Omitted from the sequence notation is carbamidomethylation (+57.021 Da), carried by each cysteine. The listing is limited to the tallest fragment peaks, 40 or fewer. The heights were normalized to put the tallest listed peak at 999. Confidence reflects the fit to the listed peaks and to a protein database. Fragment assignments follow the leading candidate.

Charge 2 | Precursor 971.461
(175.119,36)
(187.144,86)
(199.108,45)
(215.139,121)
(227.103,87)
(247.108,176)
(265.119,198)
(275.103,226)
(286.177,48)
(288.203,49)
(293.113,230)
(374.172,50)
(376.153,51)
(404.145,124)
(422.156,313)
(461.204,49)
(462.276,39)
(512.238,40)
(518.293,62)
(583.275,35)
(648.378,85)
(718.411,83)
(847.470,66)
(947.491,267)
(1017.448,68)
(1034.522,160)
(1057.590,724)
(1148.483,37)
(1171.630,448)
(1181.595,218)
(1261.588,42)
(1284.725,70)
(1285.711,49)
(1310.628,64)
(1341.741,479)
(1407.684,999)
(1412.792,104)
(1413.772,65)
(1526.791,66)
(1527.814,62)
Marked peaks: 199.108 = int(PE-CO) | 227.103 = int(PE) | 265.119 = a2 | 275.103 = b2-H2O | 293.113 = b2 | 374.172 = int(PEF) | 404.145 = b3-H2O | 422.156 = b3 | 461.204 = int(PEFS) | 462.276 = y4 | 648.378 = y6 | 947.491 = y9 | 1034.522 = y10 | 1181.595 = y11 | 1310.628 = y12 | 1407.684 = y13
Match: EYEIPEFSPSDSVAMLK (confidence 99%)
Modified residues: none; Share of listed intensity explained: 51%; Backbone bonds with an ion: 9 of 16; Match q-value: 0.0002; Observed mass: 1940.907 Da; Order taken from the database: E1-Y2, P9-D11, S12-V13, A14-K17

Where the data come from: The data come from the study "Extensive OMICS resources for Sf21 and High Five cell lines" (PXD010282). Organisms in this study: Spodoptera frugiperda and Trichoplusia ni. Conditions of this sample: strain: High Five; material: cells; extract: tryptic peptides, high pH reversed-phase prefractionated; method: MaxQuant Andromeda peak list, HCD FTMS. The enzyme used for digestion was trypsin. Processing: isotope clusters collapsed and converted to charge 1; other peaks left as measured.